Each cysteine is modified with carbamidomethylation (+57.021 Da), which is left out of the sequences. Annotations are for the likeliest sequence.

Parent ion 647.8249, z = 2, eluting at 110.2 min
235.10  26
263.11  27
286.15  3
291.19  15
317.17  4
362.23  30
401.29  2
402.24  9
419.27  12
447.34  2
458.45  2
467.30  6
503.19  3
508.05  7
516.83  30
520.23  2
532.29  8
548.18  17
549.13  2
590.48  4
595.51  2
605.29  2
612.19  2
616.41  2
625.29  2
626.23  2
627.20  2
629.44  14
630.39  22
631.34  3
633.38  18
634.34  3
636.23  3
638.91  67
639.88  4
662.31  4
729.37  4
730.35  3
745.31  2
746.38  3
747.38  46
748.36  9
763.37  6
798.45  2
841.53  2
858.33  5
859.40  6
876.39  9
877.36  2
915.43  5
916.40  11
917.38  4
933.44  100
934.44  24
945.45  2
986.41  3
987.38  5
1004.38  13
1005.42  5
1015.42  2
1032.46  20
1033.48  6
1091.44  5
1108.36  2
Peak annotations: 933.44 y(8) | 638.91 prec-H2O++ | 747.38 y(7) | 362.23 b(3) | 516.83 y(9)++ | 263.11 b(2) | 235.10 a(2) | 934.44 y(8) M+1 | 1032.46 y(9) | 633.38 y(6) | 548.18 b(4) | 291.19 y(3) | 1004.38 b(8) | 419.27 y(4) | 916.40 y(8)-NH3 | 402.24 y(4)-NH3 | 748.36 y(7) M+1 | 876.39 b(7) | 532.29 y(5) | 467.30 y(8)++ | 1033.48 y(9) M+1 | 763.37 b(6) | 859.40 b(7)-NH3 | 1005.42 b(8) M+1 | 1091.44 b(9) | 987.38 b(8)-NH3 | 858.33 b(7)-H2O | 915.43 y(8)-H2O | 317.17 y(6)++ | 662.31 b(5) | 590.48 y(10)++ | 729.37 y(7)-H2O | 917.38 y(8)-NH3 M+1 | 746.38 b(6)-NH3 | 986.41 b(8)-H2O | 616.41 y(6)-NH3 | 549.13 b(4) M+1 | 877.36 b(7) M+1 | 520.23 a(4) | 745.31 b(6)-H2O
Putative peptide: DFVWNTLQSGK (near certain)
Precursor mass error: -0.1 ppm
Explained intensity: 86%
Backbone bonds with an ion: 9 of 10
Order not shown by the fragments: G10-K11

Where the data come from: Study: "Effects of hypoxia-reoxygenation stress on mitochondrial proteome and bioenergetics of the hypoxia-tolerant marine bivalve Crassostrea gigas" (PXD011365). Sample origin: Magallana gigas. Experimental condition: material: gill mitochondria; extract: phosphoprotein-enriched mitochondrial proteins. enzyme=trypsin. How were the ions fragmented? By CID. Fragment masses are of low resolution, good to about 0.5 m/z.